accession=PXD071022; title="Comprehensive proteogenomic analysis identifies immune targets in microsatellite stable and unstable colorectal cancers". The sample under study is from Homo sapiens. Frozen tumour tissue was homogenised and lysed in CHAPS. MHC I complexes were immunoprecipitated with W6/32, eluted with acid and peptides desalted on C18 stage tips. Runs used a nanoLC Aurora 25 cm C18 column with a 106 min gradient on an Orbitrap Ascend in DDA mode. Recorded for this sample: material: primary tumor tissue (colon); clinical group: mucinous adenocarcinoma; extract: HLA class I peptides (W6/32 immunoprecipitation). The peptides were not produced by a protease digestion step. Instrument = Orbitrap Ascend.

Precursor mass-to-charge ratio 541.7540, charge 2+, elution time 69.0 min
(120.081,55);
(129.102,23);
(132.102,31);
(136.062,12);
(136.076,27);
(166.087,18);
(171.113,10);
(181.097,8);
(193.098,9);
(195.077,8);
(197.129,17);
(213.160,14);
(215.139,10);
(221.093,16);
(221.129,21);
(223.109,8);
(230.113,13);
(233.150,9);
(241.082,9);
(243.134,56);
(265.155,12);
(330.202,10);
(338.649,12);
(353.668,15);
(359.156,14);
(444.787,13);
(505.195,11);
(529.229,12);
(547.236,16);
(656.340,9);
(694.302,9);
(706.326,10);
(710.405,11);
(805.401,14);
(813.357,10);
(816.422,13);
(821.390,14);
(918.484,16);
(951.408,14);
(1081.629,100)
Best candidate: TQESTFQEL
Reliability: 0.98
Modified residues: none
Chemical formula: C46H71N11O19
Share of listed intensity explained: 31%
Backbone bonds with an ion: 5 of 8
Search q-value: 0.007
Source protein: Ribosome biogenesis protein NOP53 (NOP53, Q9NZM5)
Residues: 289-297
Protein's organism: Homo sapiens
Order taken from the database: T1-Q2, S4-T5, Q7-E8
Identified fragments: 132.102: y1, 230.113: b2, 359.156: b3, 547.236: b5, 694.302: b6, 951.408: b8, 243.134: y2-H2O, 529.229: b5-H2O, 120.081: imm(F)